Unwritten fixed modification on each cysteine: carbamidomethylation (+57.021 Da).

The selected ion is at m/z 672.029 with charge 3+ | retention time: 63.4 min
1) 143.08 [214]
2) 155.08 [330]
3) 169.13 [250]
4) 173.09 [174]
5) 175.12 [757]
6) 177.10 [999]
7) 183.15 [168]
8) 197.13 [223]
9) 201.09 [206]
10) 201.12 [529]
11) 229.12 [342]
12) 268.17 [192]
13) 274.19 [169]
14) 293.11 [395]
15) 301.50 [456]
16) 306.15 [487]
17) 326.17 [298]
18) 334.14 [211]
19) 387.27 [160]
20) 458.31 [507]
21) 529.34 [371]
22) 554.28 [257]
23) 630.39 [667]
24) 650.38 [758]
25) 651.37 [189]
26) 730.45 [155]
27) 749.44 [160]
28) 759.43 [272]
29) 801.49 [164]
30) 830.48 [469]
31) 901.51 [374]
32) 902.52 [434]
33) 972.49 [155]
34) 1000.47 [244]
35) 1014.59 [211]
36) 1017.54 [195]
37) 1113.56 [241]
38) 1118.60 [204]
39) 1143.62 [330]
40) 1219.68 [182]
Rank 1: AAYEVVTHELAAETAALVR
ID confidence: very strong
Mods: none
Bonds covered: 13 of 18
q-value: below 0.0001
Order taken from the database: E4-H8
Peak identities:
1) 143.08 [214] <b2>
2) 155.08 [330] <int TA-H2O>
3) 169.13 [250] <?>
4) 173.09 [174] <int TA>
5) 175.12 [757] <y1>
6) 177.10 [999] <?>
7) 183.15 [168] <?>
8) 197.13 [223] <?>
9) 201.09 [206] <int AE>
10) 201.12 [529] <int VT>
11) 229.12 [342] <int EV>
12) 268.17 [192] <?>
13) 274.19 [169] <y2>
14) 293.11 [395] <int YE>
15) 301.50 [456] <?>
16) 306.15 [487] <b3>
17) 326.17 [298] <?>
18) 334.14 [211] <?>
19) 387.27 [160] <y3>
20) 458.31 [507] <y4>
21) 529.34 [371] <y5>
22) 554.28 [257] <?>
23) 630.39 [667] <y6>
24) 650.38 [758] <?>
25) 651.37 [189] <?>
26) 730.45 [155] <?>
27) 749.44 [160] <?>
28) 759.43 [272] <y7>
29) 801.49 [164] <?>
30) 830.48 [469] <y8>
31) 901.51 [374] <y9>
32) 902.52 [434] <?>
33) 972.49 [155] <?>
34) 1000.47 [244] <b9>
35) 1014.59 [211] <y10>
36) 1017.54 [195] <?>
37) 1113.56 [241] <b10>
38) 1118.60 [204] <?>
39) 1143.62 [330] <y11>
40) 1219.68 [182] <?>

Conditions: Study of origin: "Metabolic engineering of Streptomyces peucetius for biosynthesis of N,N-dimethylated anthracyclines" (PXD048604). The sample analysed here came from Streptomyces peucetius subsp. caesius. The enzyme used for digestion was trypsin. Measured on Q Exactive HF (HCD).